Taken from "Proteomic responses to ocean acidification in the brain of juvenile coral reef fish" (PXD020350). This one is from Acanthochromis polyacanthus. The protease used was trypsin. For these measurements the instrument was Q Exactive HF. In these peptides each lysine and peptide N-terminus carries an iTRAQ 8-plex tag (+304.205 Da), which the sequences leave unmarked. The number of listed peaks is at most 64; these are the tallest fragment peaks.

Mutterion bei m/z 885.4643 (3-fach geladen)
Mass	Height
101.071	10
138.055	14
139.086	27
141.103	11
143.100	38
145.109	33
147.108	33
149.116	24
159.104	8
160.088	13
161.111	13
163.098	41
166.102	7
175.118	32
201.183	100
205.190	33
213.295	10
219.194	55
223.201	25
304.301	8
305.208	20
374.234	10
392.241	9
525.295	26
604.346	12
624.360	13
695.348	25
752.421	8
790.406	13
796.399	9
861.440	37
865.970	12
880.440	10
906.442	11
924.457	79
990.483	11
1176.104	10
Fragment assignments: y1+ at 175.118 | y5+ at 604.346 | y7+ at 790.406 | y8+ at 861.440 | y9+ at 990.483 | y13++ at 865.970 | b1+ at 392.241 | b4+ at 695.348 | b5+ at 796.399 | b6+ at 924.457 | b6-H2O+ at 906.442 | immonium Q at 101.071
Top candidate: SSSETQPPNKEAGETQSLR (confident)
Modified residues: only the fixed ones; Molecular formula: C96[13C]14H184N32[15N]2O41; Calculated mass: 2653.3769 Da; Mass error: -2.2 ppm; Cleavages seen: 9 of 18; From protein: KN motif and ankyrin repeat domains 4 (A0A3Q1EZI1); Location: 836-854; Protein's organism: Acanthochromis polyacanthus; Measured neutral mass: 2653.371 Da; Order taken from the database: S2-E4, P7-K10, G13-E14, T15-L18